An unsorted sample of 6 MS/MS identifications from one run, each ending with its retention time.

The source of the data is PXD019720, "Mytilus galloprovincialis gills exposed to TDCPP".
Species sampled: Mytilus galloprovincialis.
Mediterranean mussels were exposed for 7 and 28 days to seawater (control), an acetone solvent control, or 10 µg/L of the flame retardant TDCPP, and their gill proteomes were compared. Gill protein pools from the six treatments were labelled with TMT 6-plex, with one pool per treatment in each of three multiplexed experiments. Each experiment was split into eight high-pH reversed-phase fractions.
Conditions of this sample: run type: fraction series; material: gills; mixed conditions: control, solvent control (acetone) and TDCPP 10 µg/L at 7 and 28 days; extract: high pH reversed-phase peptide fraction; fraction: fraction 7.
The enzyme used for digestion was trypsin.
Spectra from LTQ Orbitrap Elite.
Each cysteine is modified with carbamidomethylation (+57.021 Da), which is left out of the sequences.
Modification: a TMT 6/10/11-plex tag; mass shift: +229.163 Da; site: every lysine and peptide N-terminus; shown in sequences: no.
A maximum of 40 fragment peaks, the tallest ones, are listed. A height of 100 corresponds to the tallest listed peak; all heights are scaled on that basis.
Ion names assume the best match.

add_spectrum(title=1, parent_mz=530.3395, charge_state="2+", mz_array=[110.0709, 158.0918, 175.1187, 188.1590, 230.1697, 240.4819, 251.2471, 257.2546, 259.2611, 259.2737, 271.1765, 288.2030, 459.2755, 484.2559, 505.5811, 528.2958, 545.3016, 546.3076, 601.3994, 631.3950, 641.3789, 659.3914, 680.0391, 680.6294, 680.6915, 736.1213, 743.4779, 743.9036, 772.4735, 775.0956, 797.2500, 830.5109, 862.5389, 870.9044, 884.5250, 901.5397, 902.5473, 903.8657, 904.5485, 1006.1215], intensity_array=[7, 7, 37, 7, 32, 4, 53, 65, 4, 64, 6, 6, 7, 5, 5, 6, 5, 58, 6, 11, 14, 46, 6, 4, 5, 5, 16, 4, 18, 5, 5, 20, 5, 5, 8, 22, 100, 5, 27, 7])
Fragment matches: y1-NH3 = 158.0918, y1 = 175.1187, cleaved tag = 230.1697, y2-NH3 = 271.1765, y2 = 288.2030, b3 = 459.2755, b4-H2O = 528.2958, b4 = 546.3076, y5 = 601.3994, a5 = 631.3950, b5-H2O = 641.3789, b5 = 659.3914, y7 = 743.4779, b6 = 772.4735
Matches:
  SAASIILR: 99%
RT (min): 98.2

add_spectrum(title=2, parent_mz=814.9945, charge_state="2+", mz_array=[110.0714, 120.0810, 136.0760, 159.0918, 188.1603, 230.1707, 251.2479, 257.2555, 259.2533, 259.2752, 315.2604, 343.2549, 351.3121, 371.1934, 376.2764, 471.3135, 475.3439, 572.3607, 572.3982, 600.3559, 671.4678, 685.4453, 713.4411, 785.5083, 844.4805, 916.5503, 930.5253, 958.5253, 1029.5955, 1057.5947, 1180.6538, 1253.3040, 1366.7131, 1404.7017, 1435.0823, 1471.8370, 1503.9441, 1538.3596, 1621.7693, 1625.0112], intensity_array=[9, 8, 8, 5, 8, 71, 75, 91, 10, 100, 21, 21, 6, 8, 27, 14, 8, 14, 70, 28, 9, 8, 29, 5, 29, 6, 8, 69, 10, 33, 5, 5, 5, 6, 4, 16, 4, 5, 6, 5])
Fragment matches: cleaved tag = 230.1707, a1 = 315.2604, b1 = 343.2549, internal QEL = 371.1934, y1 = 376.2764, b2 = 471.3135, y2 = 475.3439, a3 = 572.3607, y3 = 572.3982, b3 = 600.3559, y4 = 671.4678, a4 = 685.4453, b4 = 713.4411, y5 = 785.5083, b5 = 844.4805, y6 = 916.5503, a6 = 930.5253, b6 = 958.5253, a7 = 1029.5955, b7 = 1057.5947
Matches:
  IQELMNVPVK: 99%
RT (min): 156.0

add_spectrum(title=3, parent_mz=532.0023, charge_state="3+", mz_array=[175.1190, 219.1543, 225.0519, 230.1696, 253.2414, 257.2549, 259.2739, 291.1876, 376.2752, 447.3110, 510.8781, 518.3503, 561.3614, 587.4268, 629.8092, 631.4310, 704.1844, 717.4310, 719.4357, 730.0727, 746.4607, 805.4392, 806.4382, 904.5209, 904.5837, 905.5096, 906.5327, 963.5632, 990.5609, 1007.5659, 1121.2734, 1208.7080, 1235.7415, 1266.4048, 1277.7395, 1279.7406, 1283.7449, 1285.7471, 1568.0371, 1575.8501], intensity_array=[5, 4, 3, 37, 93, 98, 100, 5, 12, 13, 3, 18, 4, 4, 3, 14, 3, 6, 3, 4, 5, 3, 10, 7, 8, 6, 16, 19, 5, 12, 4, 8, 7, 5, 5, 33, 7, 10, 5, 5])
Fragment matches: cleaved tag = 230.1696, y1 = 376.2752, y2 = 447.3110, y3 = 518.3503, b1 = 587.4268, y4 = 631.4310, y5 = 746.4607, b4 = 963.5632, y7 = 1007.5659
Matches:
  KFNDLAAK: 99%
RT (min): 90.3

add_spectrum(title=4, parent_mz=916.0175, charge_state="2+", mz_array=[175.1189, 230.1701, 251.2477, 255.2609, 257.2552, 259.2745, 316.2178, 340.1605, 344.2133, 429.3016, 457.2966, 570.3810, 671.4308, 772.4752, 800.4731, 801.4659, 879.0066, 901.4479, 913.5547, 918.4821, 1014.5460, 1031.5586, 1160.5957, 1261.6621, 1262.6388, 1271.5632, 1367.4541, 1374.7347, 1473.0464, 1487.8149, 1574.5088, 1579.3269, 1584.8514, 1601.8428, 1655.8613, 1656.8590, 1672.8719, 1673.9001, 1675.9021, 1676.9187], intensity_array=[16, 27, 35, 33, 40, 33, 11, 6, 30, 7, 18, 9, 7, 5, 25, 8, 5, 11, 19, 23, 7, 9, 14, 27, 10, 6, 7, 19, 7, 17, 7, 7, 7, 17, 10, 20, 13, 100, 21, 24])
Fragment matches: y1 = 175.1189, cleaved tag = 230.1701, a1 = 316.2178, internal PQN = 340.1605, b1 = 344.2133, a2 = 429.3016, b2 = 457.2966, b3 = 570.3810, b4 = 671.4308, a5 = 772.4752, b5 = 800.4731, y8-NH3 = 901.4479, b6 = 913.5547, y8 = 918.4821, y9-NH3 = 1014.5460, y9 = 1031.5586, y10 = 1160.5957, y11 = 1261.6621, y12 = 1374.7347, y13 = 1487.8149
Matches:
  NLLTELPQNFGSLR: 99%
RT (min): 177.9

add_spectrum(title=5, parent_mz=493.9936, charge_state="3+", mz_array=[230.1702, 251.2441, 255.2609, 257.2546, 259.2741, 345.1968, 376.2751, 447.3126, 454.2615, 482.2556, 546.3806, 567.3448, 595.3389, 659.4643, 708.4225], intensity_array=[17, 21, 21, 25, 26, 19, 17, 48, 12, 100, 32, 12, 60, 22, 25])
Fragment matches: cleaved tag = 230.1702, b1 = 345.1968, y1 = 376.2751, y2 = 447.3126, a2 = 454.2615, b2 = 482.2556, y3 = 546.3806, a3 = 567.3448, b3 = 595.3389, y4 = 659.4643, b4 = 708.4225
Matches:
  DHLILLVAK: 99%
RT (min): 129.4

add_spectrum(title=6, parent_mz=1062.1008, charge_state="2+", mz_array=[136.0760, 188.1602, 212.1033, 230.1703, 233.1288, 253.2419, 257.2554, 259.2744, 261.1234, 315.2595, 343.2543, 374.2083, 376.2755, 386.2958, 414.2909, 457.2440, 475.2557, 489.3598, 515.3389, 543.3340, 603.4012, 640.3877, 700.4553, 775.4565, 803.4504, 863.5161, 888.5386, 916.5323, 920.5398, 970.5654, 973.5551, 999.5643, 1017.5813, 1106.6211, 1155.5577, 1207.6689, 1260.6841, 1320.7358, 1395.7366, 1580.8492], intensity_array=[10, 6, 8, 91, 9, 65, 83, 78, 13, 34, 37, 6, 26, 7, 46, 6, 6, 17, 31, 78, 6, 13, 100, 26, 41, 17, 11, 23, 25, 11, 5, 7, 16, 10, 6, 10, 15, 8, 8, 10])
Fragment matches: imm Y = 136.0760, internal PN = 212.1033, cleaved tag = 230.1703, internal PY-CO = 233.1288, internal PY = 261.1234, a1 = 315.2595, b1 = 343.2543, internal PYI = 374.2083, y1 = 376.2755, a2 = 386.2958, b2 = 414.2909, internal PYIT = 475.2557, y2 = 489.3598, a3 = 515.3389, b3 = 543.3340, y3 = 603.4012, b4 = 640.3877, y4 = 700.4553, a5 = 775.4565, b5 = 803.4504, y5 = 863.5161, a6 = 888.5386, b6 = 916.5323, y6 = 920.5398, b7-H2O = 999.5643, b7 = 1017.5813, y7 = 1106.6211, y8 = 1207.6689, b9 = 1260.6841
Matches:
  IAEPYITWGYPNLK: 99%
RT (min): 184.1